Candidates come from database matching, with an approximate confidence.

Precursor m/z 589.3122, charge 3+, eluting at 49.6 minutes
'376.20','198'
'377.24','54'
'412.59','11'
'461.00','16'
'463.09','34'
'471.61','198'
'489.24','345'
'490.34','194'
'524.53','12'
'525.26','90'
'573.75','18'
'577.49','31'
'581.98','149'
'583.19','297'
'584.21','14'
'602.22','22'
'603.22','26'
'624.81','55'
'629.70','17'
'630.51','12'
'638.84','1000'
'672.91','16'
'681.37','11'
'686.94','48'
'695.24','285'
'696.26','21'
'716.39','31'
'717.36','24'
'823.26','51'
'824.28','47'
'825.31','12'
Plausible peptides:
1. [TMT6plex]-M[Oxidation]QPDMSLDNIK[TMT6plex] [high]
Modifications: a TMT 6/10/11-plex tag on the N-terminus, oxidation on M1 and a TMT 6/10/11-plex tag on K11
Calculated monoisotopic mass: 1764.9156 Da
Mass error: -0.5 ppm
Cleavages seen: 5 of 10
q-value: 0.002
Protein: Receptor-interacting serine/threonine-protein kinase 1 (Ripk1, Q60855)
Location: 1-11
Taxon: Mus musculus
Observed mass: 1764.915 Da
Order taken from the database: Q2-P3, D4-D8
Interpreted peaks: 638.84 (b9^2), 489.24 (y2), 695.24 (y10^2), 376.20 (y1), 603.22 (y3), 602.22 (b3)

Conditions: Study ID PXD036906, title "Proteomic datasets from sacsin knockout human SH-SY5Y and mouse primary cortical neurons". Origin (species): Mus musculus. Protease used: trypsin. The data were collected using CID fragmentation. Fragments were measured at unit resolution, so match them within 0.5 m/z.